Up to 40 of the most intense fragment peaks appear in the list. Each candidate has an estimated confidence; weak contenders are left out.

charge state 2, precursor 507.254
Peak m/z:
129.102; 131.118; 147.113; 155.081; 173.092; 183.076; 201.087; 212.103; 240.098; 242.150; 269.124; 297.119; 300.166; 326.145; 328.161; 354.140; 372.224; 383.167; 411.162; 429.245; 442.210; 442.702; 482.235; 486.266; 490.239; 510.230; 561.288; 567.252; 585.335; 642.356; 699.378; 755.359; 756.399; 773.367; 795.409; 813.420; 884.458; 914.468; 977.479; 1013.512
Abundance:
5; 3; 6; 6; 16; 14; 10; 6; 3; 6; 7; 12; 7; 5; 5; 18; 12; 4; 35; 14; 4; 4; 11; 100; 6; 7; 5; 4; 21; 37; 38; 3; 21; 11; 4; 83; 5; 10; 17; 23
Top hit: EAGGGGVGGPGAK (confidence 99%)
Mods: none
Formula: C41H68N14O16
Theoretical neutral mass: 1012.4938 Da
Intensity explained: 79%
Bonds covered: 10 of 12
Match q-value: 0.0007
From protein: SERPINE1 mRNA-binding protein 1 (Serbp1, Q9CY58)
Protein positions: 40-52
Precursor neutral mass: 1012.493 Da
Fragment ions:
129.102 → y(1)-H2O
147.113 → y(1)
155.081 → int(GP)
173.092 → a(2)
183.076 → b(2)-H2O
201.087 → b(2)
212.103 → int(GGP)
240.098 → b(3)-H2O
269.124 → int(GGPG)
297.119 → b(4)-H2O
354.140 → b(5)-H2O
372.224 → y(4)
411.162 → b(6)-H2O
429.245 → y(5)
486.266 → y(6)
510.230 → b(7)-H2O
567.252 → b(8)-H2O
585.335 → y(7)
642.356 → y(8)
699.378 → y(9)
756.399 → y(10)
813.420 → y(11)
884.458 → y(12)

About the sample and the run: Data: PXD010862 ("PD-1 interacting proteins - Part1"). The sample is from Mus musculus. Recorded for this sample: material: CD4+ effector T cells; extract: Strep-Tactin affinity purification of PD-1 complexes. Proteolysis was carried out with trypsin. Data were collected on Orbitrap Fusion Lumos. Note that fragments of known charge are reported as if singly charged.